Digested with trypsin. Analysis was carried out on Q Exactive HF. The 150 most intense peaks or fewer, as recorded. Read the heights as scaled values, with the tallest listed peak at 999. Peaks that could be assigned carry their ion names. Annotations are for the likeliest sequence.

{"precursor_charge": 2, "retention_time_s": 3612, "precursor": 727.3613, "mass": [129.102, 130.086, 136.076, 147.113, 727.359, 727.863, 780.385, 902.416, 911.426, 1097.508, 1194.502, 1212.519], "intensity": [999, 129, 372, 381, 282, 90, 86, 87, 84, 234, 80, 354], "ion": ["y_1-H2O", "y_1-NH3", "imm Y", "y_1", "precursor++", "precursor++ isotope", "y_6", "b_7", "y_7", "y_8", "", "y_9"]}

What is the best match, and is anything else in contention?
1. KLDWMNNEYIK (confidence 99%)